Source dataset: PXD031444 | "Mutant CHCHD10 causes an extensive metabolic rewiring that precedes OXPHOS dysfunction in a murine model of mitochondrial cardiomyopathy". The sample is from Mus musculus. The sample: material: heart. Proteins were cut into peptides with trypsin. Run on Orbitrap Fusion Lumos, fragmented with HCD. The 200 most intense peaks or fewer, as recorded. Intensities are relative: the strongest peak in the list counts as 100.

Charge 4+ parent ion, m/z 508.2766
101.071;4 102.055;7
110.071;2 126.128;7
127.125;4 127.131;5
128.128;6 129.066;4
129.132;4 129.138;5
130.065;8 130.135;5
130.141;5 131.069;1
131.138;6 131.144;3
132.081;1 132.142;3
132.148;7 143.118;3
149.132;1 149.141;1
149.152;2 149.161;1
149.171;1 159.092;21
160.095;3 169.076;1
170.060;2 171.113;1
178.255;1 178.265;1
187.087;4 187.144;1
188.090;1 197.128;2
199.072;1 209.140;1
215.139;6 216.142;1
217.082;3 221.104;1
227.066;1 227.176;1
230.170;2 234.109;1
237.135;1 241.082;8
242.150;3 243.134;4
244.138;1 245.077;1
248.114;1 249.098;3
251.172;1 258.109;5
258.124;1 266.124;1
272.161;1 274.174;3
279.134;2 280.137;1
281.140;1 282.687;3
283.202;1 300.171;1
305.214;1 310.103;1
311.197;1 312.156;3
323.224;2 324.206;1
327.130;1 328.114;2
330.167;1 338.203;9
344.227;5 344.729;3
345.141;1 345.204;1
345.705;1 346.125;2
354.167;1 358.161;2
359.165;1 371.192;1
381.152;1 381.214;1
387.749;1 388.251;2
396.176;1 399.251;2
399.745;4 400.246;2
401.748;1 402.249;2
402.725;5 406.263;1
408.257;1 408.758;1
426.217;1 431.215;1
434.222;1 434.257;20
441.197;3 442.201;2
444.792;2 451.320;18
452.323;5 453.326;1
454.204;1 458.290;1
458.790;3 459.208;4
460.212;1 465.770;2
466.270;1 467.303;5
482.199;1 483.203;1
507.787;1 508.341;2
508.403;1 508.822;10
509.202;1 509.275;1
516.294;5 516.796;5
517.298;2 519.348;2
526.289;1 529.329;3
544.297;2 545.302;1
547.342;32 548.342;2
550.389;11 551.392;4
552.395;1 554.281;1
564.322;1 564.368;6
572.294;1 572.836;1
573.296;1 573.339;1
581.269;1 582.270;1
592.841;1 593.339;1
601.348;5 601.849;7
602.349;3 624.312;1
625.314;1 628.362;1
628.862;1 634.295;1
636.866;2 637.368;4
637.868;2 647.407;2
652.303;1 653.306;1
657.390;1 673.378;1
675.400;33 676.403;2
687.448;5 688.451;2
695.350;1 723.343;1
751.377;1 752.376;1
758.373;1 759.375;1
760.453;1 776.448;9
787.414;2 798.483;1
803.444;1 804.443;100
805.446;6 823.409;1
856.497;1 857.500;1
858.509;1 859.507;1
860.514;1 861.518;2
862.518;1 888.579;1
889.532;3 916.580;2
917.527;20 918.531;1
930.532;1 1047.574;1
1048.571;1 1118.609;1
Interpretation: LEDTLWAGLTDQHVK[+304.2071] [0.99]
PTMs: a TMTpro tag on K15
Formula: C85[13C]7H145N21[15N]2O28
Error: -1.6 ppm
Protein: 3-ketoacyl-CoA thiolase, mitochondrial (Acaa2, Q8BWT1)
Protein positions: 144-158
Observed mass: 2029.077 Da
Ion assignments:
  101.071 imm. Q
  102.055 imm. E
  110.071 imm. H
  126.128 reporter ion
  127.125 reporter ion
  127.131 reporter ion
  128.128 reporter ion
  129.132 reporter ion
  129.138 reporter ion
  130.135 reporter ion
  130.141 reporter ion
  131.138 reporter ion
  131.144 reporter ion
  132.142 reporter ion
  132.148 reporter ion
  159.092 imm. W
  160.095 imm. W M+1
  215.139 a2
  216.142 a2 M+1
  242.150 int(AGL)
  243.134 b2
  244.138 b2 M+1
  272.161 int(GLT)
  305.214 whole tag
  327.130 int(TDQ-H2O)
  328.114 int(EDT-H2O)
  330.167 a3
  344.227 y3++
  344.729 y3++ M+1
  345.141 int(TDQ)
  346.125 int(EDT)
  358.161 b3
  359.165 b3 M+1
  381.152 int(DQH)
  399.745 y4-NH3++
  400.246 y4-NH3++ M+1
  408.257 y4++
  431.215 a4
  441.197 b4-H2O
  442.201 b4-H2O M+1
  451.320 y1
  452.323 y1 M+1
  453.326 y1 M+2
  459.208 b4
  460.212 b4 M+1
  465.770 y5++
  466.270 y5++ M+1
  482.199 int(TDQH)
  483.203 int(TDQH) M+1
  516.294 y6++
  516.796 y6++ M+1
  517.298 y6++ M+2
  544.297 a5
  545.302 a5 M+1
  550.389 y2
  551.392 y2 M+1
  552.395 y2 M+2
  554.281 b5-H2O
  564.322 y7-NH3++
  572.294 b5
  572.836 y7++
  573.296 b5 M+1
  573.339 y7++ M+1
  601.348 y8++
  601.849 y8++ M+1
  602.349 y8++ M+2
  636.866 y9++
  687.448 y3
  688.451 y3 M+1
  758.373 b6
  759.375 b6 M+1
  798.483 y4-NH3
  930.532 y5